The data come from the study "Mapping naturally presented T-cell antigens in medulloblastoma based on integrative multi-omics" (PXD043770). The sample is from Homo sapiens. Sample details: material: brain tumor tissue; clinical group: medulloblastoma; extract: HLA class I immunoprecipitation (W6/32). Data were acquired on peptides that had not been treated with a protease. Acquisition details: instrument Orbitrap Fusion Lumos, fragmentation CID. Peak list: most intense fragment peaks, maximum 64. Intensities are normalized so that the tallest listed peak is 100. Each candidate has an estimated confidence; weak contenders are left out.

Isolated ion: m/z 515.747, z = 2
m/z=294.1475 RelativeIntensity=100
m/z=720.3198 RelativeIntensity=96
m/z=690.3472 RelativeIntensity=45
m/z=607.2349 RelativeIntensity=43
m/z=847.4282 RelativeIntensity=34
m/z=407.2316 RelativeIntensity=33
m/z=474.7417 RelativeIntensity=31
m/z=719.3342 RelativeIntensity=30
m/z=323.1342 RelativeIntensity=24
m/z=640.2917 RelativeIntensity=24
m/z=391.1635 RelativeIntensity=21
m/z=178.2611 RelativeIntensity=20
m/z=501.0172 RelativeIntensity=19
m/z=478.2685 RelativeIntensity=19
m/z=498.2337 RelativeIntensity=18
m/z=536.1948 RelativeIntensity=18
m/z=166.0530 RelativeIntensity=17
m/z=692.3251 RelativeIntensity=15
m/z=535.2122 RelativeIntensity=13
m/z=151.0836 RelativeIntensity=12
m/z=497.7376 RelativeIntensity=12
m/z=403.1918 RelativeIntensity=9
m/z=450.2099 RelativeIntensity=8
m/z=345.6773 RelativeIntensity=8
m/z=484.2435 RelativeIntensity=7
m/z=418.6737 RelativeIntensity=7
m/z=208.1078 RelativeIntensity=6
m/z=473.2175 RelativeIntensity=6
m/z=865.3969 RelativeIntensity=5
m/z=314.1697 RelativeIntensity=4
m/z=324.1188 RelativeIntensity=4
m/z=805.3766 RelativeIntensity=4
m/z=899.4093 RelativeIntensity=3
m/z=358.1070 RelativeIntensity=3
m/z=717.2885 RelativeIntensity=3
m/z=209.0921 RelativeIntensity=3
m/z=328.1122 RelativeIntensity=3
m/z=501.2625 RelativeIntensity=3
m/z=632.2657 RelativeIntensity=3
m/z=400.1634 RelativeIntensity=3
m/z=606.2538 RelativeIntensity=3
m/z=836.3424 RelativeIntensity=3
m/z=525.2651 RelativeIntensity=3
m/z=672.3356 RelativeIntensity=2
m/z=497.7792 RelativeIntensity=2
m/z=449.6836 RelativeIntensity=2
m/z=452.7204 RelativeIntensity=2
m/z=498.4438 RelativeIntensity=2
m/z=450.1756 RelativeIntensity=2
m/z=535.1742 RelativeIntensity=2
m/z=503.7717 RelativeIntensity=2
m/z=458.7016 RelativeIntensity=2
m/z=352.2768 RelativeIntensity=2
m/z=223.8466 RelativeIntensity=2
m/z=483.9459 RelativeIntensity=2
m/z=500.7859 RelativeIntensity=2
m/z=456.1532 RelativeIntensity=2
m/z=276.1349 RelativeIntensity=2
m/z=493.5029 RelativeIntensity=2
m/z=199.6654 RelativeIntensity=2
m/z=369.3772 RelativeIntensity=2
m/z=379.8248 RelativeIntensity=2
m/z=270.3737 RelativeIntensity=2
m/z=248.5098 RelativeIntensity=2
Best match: QPDPDAIKM[Oxidation]
Confidence: 0.99
Modifications: oxidation on M9
Matched intensity: 66%
Bonds covered: 6 of 8
From protein: CUGBP Elav-like family member 2 (CELF2, O95319)
Taxon: Homo sapiens
Neutral mass: 1029.479 Da
Order taken from the database: Q1-P2, P4-D5
Peak labels:
y2+ 294.1475
b7-NH3+ 720.3198
y6+ 690.3472
b6-NH3+ 607.2349
b8-H2O+ 847.4282
y3+ 407.2316
b7-H2O+ 719.3342
b3-H2O+ 323.1342
y4+ 478.2685
b5-NH3+ 536.1948
y1+ 166.0530
b5-H2O+ 535.2122
y7++ 403.1918
y6++ 345.6773
b2-H2O+ 208.1078
b3-NH3+ 324.1188
y7+ 805.3766
b2-NH3+ 209.0921
internal DPD 328.1122
b6-H2O+ 606.2538
y6-H2O+ 672.3356
y2-H2O+ 276.1349
Further peaks fit a co-eluting peptide: VVDPNDPQM[Oxidation], 2+, precursor 515.73. Ions: b3+ 314.1697, y3+ 391.1635, b5+ 525.2651, b6+ 640.2917, y6+ 717.2885